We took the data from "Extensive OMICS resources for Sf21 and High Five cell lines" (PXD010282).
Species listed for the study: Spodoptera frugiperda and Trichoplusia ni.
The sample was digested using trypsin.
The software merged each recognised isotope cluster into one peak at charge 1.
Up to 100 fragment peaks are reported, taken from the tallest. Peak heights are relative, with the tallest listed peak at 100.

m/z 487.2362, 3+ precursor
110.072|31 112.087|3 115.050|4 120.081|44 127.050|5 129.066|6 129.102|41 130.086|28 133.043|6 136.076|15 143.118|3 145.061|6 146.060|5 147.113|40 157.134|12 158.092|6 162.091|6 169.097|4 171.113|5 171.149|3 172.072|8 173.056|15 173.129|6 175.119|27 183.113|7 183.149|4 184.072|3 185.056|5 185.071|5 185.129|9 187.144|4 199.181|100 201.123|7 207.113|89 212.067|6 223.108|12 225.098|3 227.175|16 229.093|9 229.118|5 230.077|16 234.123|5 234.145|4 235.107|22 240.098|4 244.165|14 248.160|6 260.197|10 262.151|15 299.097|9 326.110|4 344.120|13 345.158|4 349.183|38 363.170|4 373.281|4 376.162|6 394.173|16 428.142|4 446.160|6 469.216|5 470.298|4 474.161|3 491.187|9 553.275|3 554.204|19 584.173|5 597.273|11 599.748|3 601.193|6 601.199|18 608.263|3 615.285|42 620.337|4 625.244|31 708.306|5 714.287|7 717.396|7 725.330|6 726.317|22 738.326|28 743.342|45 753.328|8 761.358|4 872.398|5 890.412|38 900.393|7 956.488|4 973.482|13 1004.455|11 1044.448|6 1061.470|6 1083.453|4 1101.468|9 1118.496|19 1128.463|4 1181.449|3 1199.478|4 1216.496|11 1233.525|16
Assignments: 175.119 is y1; 262.151 is y2; 349.183 is y3; 615.285 is y5; 743.342 is y6; 890.412 is y7; 1004.455 is y8; 1061.470 is y9; 1118.496 is y10; 1233.525 is y11; 227.175 is b2; 158.092 is y1-NH3; 469.216 is y4-NH3; 597.273 is y5-H2O; 725.330 is y6-H2O; 726.317 is y6-NH3; 363.170 is y6-H2O 2+; 872.398 is y7-H2O; 1044.448 is y9-NH3; 1101.468 is y10-NH3; 1216.496 is y11-NH3; 608.263 is y11-H2O 2+; 199.181 is a2; 115.050 is internal-GG; 145.061 is internal-DG-CO; 172.072 is internal-GN; 173.056 is internal-DG; 201.123 is internal-LD-CO; 225.098 is internal-HS; 229.093 is internal-GGN; 229.118 is internal-LD; 230.077 is internal-DGG; 344.120 is internal-DGGN; 376.162 is internal-GGNF; 110.072 is imm(H); 112.087 is imm(R-NH3); 120.081 is imm(F)
Top candidate: LLDGGNFQEHSSR
Match confidence: high, 99%
Molecular formula: C61H94N20O22 | Bond coverage: 10 of 12 | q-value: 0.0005 | Precursor neutral mass: 1458.687 Da